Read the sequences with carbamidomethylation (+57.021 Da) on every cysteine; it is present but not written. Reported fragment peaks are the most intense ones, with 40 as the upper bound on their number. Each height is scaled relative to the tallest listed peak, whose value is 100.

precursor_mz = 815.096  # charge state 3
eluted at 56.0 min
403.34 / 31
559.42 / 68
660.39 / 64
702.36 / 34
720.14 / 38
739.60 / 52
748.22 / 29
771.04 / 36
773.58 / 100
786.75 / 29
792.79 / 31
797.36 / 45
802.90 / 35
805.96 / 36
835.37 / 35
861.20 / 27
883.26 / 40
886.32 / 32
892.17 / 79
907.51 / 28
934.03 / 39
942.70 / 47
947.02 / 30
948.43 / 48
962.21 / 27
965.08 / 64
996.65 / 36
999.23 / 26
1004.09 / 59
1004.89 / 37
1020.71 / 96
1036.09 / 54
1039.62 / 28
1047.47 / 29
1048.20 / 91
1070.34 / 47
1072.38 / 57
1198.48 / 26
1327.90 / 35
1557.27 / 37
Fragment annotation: 403.34: y3, 660.39: y6, 739.60: y13(2+), 773.58: y7, 861.20: y15-H2O(2+) or y15-NH3(2+), 883.26: b15-H2O(2+), 886.32: y8, 892.17: b15(2+), 934.03: y16(2+), 942.70: b16(2+), 962.21: b17-H2O(2+), 1020.71: b18(2+), 1070.34: b19(2+), 1072.38: y18(2+)
Best match: SIVYNQFIAYENDILTGVVER (0.90)
Modified residues: none; Chemical formula: C111H171N27O35; Share of listed intensity explained: 41%; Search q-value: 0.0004; Protein match: Transcription termination/antitermination protein NusA (nusA, A0A2T5IK92); Location: 124-144; Observed mass: 2442.266 Da

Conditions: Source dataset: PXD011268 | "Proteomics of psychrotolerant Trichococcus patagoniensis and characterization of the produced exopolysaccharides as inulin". Source organism: Trichococcus patagoniensis. Sample details: strain: DSM 18806T; material: cells; treatment: growth at 0 °C; extract: French press lysate, in-gel tryptic digest; fraction: gel slice b. Enzyme used for proteolysis: trypsin. Recorded with CID fragmentation (instrument: LTQ Orbitrap). Fragment tolerance: 0.5 m/z.